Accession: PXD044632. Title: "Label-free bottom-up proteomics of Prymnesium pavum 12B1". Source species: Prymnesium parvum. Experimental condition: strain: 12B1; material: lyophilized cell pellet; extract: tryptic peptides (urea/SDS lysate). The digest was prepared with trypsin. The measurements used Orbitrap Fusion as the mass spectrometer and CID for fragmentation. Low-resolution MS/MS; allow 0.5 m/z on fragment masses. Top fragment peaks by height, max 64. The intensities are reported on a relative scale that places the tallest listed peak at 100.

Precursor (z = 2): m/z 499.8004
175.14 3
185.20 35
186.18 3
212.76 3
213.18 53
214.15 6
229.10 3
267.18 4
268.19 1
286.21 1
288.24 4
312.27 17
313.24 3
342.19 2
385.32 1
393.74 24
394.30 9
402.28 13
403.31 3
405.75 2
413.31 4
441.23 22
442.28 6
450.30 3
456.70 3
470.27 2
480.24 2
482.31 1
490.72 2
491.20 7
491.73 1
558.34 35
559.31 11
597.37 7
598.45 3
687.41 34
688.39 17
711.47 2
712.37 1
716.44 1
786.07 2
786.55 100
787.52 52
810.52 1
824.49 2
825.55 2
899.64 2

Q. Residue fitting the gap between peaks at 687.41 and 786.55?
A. gap=99.14; residue=valine (V); residue mass=99.07

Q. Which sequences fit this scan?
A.
1. VIVEGVNIR: secure

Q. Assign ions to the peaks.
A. y1 (175.14) | y2 (288.24) | y3 (402.28) | y5 (558.34) | y6 (687.41) | y7 (786.55) | y7^2 (393.74) | y8^2 (450.30) | b2 (213.18) | b3 (312.27) | b4 (441.23) | b6 (597.37) | b7 (711.47) | b8 (824.49) | a2 (185.20) | a4 (413.31) | y3 iso1 (403.31) | b4 iso1 (442.28) | y5 iso1 (559.31) | b6 iso1 (598.45) | y6 iso1 (688.39) | y7 iso1 (787.52)

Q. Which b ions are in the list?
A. b2, b3, b4, b6, b7 and b8.

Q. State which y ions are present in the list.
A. y1, y2, y3, y5, y6, y7 and y8.